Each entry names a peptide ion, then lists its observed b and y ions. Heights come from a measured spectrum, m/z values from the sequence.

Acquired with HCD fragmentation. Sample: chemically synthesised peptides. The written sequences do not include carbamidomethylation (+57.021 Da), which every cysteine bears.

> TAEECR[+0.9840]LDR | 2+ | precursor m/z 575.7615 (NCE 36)
173.09 , 999 "b2"; 175.12 , 559 "y1"; 290.15 , 350 "y2"; 302.13 , 150 "b3"; 360.68 , 10 "y5^2"; 403.23 , 519 "y3"; 431.18 , 30 "b4"; 560.32 , 100 "y4";
720.35 , 240 "y5"; 849.39 , 200 "y6"; 978.43 , 170 "y7"

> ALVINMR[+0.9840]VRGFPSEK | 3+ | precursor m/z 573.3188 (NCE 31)
147.11 , 120 "y1"; 185.13 , 779 "b2"; 276.16 , 60 "y2"; 284.20 , 240 "b3"; 363.19 , 30 "y3"; 397.28 , 10 "b4"; 460.24 , 390 "y4"; 538.80 , 40 "y9^2";
604.32 , 150 "y10^2"; 607.31 , 40 "y5"; 661.34 , 799 "y11^2"; 664.33 , 230 "y6"; 717.88 , 999 "y12^2"; 767.41 , 929 "y13^2"; 823.96 , 20 "y14^2"

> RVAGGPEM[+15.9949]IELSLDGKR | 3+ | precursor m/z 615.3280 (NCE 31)
175.12 , 220 "y1"; 327.21 , 40 "b3"; 334.18 , 140 "b7^2"; 360.24 , 350 "y3"; 394.73 , 120 "y7^2"; 407.70 , 889 "b8^2"; 441.26 , 390 "b5"; 459.26 , 60 "y8^2";
464.24 , 160 "b9^2"; 475.26 , 170 "y4"; 515.80 , 40 "y9^2"; 528.76 , 210 "b10^2"; 588.35 , 350 "y5"; 589.32 , 60 "y10^2"; 667.35 , 659 "b7"; 675.38 , 999 "y6";
759.39 , 110 "y14^2"; 771.39 , 60 "b15^2"; 788.46 , 889 "y7"; 794.90 , 240 "y15^2"; 814.39 , 719 "b8"; 917.51 , 589 "y8"; 927.47 , 160 "b9"; 1030.59 , 200 "y9";
1056.51 , 320 "b10"

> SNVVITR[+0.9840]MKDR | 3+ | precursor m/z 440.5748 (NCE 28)
175.12 , 160 "y1"; 202.08 , 999 "b2"; 275.14 , 30 "y4^2"; 290.15 , 60 "y2"; 301.15 , 190 "b3"; 353.69 , 70 "y5^2"; 400.22 , 40 "b4"; 404.21 , 400 "y6^2";
418.24 , 120 "y3"; 451.74 , 60 "b8^2"; 460.75 , 739 "y7^2"; 510.29 , 480 "y8^2"; 549.28 , 420 "y4"; 559.82 , 190 "y9^2"; 706.37 , 120 "y5"; 807.41 , 330 "y6";
920.50 , 130 "y7"

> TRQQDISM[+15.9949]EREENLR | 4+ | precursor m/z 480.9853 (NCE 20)
257.64 , 30 "b4^2"; 258.16 , 20 "b2"; 315.15 , 180 "b5^2"; 371.70 , 60 "b6^2"; 386.21 , 20 "b3"; 393.85 , 60 "y9^3"; 415.21 , 20 "b7^2"; 431.55 , 40 "y10^3";
473.24 , 40 "y7^2"; 514.27 , 30 "b4"; 546.76 , 90 "y8^2"; 555.26 , 20 "y13^3"; 590.27 , 999 "y9^2"; 607.30 , 10 "y14^3"; 629.30 , 230 "b5"; 631.30 , 10 "b10^2";
646.82 , 200 "y10^2"; 704.33 , 120 "y11^2"; 742.38 , 20 "b6"

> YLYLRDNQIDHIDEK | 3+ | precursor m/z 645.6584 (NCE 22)
147.11 , 30 "y1"; 276.16 , 270 "y2"; 277.15 , 130 "b2"; 321.17 , 20 "y5^2"; 533.77 , 40 "b8^2"; 556.27 , 40 "y9^2"; 590.31 , 20 "b9^2"; 641.33 , 30 "y5";
691.84 , 20 "y11^2"; 716.35 , 20 "b11^2"; 748.38 , 70 "y12^2"; 756.35 , 60 "y6"; 824.43 , 30 "b6"; 829.91 , 450 "y13^2"; 830.41 , 999 "b13^2"; 869.44 , 30 "y7";
886.45 , 40 "y14^2"; 894.93 , 50 "b14^2"; 1066.53 , 20 "b8"

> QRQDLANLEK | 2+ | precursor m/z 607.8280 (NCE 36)
147.11 , 490 "y1"; 276.16 , 280 "y2"; 285.17 , 80 "b2"; 321.17 , 90 "b5^2"; 356.69 , 80 "b6^2"; 389.24 , 150 "y3"; 413.23 , 30 "b3"; 413.71 , 200 "b7^2";
470.25 , 90 "b8^2"; 503.28 , 90 "y4"; 528.25 , 440 "b4"; 534.78 , 20 "b9^2"; 543.80 , 10 "y9^2"; 574.32 , 70 "y5"; 641.34 , 260 "b5"; 687.40 , 80 "y6";
712.37 , 480 "b6"; 802.43 , 20 "y7"; 826.42 , 999 "b7"; 930.49 , 20 "y8"; 939.50 , 230 "b8"; 1068.54 , 280 "b9"

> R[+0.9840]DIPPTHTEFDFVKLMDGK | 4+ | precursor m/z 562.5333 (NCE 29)
204.13 , 210 "y2"; 341.18 , 80 "b6^2"; 386.20 , 20 "b3"; 450.20 , 20 "y4"; 469.26 , 50 "y8^2"; 563.29 , 80 "y5"; 588.96 , 90 "y15^3"; 621.31 , 999 "y16^3";
659.00 , 30 "y17^3"; 691.38 , 60 "y6"; 697.35 , 20 "y18^3"; 715.36 , 40 "y12^2"; 783.88 , 30 "y13^2"; 790.45 , 20 "y7"; 882.93 , 90 "y15^2"; 931.46 , 60 "y16^2"

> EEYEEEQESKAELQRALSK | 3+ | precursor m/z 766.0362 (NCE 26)
147.11 , 40 "y1"; 234.14 , 90 "y2"; 259.09 , 350 "b2"; 422.16 , 100 "b3"; 472.78 , 20 "y8^2"; 615.86 , 70 "y11^2"; 744.41 , 340 "y13^2"; 808.93 , 410 "y14^2";
815.51 , 30 "y7"; 873.46 , 569 "y15^2"; 937.98 , 539 "y16^2"; 1019.51 , 999 "y17^2"; 1031.98 , 60 "b17^2"; 1075.50 , 40 "b18^2"; 1084.03 , 40 "y18^2"

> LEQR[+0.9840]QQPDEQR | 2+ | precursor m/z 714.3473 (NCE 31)
175.12 , 60 "y1"; 243.13 , 130 "b2"; 303.18 , 110 "y2"; 322.65 , 10 "y5^2"; 371.19 , 150 "b3"; 432.22 , 120 "y3"; 450.71 , 20 "y7^2"; 528.28 , 40 "b4";
547.25 , 40 "y4"; 563.26 , 30 "b9^2"; 593.28 , 30 "y9^2"; 644.30 , 999 "y5"; 656.34 , 40 "b5"; 772.36 , 280 "y6"; 784.39 , 20 "b6"; 900.42 , 380 "y7";
1057.50 , 70 "y8"; 1185.56 , 30 "y9"

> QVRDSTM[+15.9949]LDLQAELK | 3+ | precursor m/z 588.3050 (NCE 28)
147.11 , 140 "y1"; 228.13 , 20 "b2"; 260.20 , 270 "y2"; 344.17 , 60 "b6^2"; 351.21 , 70 "y6^2"; 384.24 , 30 "b3"; 389.24 , 80 "y3"; 417.69 , 250 "b7^2";
460.28 , 280 "y4"; 474.23 , 40 "b8^2"; 499.26 , 40 "b4"; 531.75 , 220 "b9^2"; 538.79 , 80 "y9^2"; 586.29 , 60 "b5"; 588.34 , 519 "y5"; 652.32 , 230 "b11^2";
687.34 , 340 "b6"; 687.84 , 30 "b12^2"; 701.42 , 689 "y6"; 752.36 , 10 "b13^2"; 768.39 , 190 "y13^2"; 816.45 , 999 "y7"; 817.92 , 70 "y14^2"; 834.38 , 380 "b7";
929.53 , 689 "y8"; 947.46 , 60 "b8"; 1062.49 , 140 "b9"; 1076.57 , 60 "y9"; 1175.57 , 30 "b10"

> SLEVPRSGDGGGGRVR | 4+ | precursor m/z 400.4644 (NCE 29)
175.12 , 20 "y1"; 201.12 , 140 "b2"; 329.69 , 290 "y7^2"; 390.87 , 180 "y12^3"; 423.90 , 260 "y13^3"; 459.23 , 30 "y10^2"; 466.91 , 999 "y14^3"; 504.61 , 80 "y15^3";
585.81 , 50 "y12^2"